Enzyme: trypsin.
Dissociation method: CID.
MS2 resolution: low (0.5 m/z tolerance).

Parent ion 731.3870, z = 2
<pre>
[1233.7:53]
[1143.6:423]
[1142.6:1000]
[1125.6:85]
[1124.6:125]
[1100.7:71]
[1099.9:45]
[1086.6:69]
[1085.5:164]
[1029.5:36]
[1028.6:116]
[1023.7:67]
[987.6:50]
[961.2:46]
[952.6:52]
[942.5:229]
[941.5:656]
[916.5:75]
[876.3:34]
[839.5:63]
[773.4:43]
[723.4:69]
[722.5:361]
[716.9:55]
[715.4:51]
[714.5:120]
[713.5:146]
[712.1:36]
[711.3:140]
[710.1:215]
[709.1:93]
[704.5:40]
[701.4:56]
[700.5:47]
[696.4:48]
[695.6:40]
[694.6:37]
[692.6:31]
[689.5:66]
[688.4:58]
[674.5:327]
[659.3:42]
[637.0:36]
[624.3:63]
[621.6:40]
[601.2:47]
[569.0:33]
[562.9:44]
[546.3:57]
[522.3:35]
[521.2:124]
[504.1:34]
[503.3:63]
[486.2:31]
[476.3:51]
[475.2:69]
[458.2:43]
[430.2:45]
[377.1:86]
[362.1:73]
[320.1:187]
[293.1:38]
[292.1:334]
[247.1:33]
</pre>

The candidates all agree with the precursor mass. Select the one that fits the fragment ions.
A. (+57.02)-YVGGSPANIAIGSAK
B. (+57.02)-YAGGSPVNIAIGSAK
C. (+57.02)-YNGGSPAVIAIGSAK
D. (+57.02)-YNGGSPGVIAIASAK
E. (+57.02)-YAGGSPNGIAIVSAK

Option A: (+57.02)-YVGGSPANIAIGSAK. Looking at matched b and y ions, we get 17 for A, 11 for B, 9 for C, 2 for D and 4 for E.

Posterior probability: 85%
Peak identities:
a2	292.1
b2	320.1
y4	362.1
b3	377.1
y5-NH3	458.2
y5	475.2
b5-H2O	503.3
b5	521.2
b5 isotope	522.3
y6	546.3
y7	659.3
precursor-H2O 2+	722.5
y8	773.4
b9	916.5
y10	941.5
y10 isotope	942.5
y11	1028.6
y11 isotope	1029.5
y12	1085.5
y12 isotope	1086.6
b11	1100.7
y13-H2O	1124.6
y13-H2O isotope	1125.6
y13	1142.6
y13 isotope	1143.6